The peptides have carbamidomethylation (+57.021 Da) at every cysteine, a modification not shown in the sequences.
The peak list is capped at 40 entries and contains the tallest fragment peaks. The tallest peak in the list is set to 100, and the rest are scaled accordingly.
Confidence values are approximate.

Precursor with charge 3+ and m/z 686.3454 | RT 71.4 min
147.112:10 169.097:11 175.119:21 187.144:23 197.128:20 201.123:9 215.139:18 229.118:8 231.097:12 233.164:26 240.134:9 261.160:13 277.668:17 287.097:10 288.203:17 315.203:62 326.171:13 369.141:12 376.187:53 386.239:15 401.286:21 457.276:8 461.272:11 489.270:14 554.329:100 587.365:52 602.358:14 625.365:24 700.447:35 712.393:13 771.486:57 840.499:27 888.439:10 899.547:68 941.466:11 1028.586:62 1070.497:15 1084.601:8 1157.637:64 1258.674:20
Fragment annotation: y6 (554.329) | y3 (315.203) | b3 (376.187) | a2 (233.164) | y7 (625.365) | y6++ (277.668) | y4 (386.239) | b4 (489.270) | b5 (602.358) | y8 (712.393) | b2 (261.160) | int. AP (169.097) | y10 (941.466) | a4 (461.272) | b8 (888.439) | int. GND (287.097) | y1 (147.112) | y2-NH3 (201.123) | int. APA (240.134) | y5 (457.276) | int. DL (229.118)
Best match: LFDLLGNDVEDNSAPAAPAK
Chance of being right: 99%
Molecular formula: C90H141N23O32 | Theoretical neutral mass: 2056.0113 Da | Cleavages seen: 13 of 19 | Protein match: Hyaluronan/mRNA-binding protein domain-containing protein (SMACR_05296, A0A8S8ZNC7) | Residues: 8-27 | Organism: Sordaria macrospora | Neutral mass: 2056.014 Da | Residues the ladder does not order: L1-F2, G6-D8, V9-E10, D11-N12, P18-A19

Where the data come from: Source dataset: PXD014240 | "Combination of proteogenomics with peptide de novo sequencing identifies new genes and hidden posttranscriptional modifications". Source organism: Sordaria macrospora. The digestion used trypsin.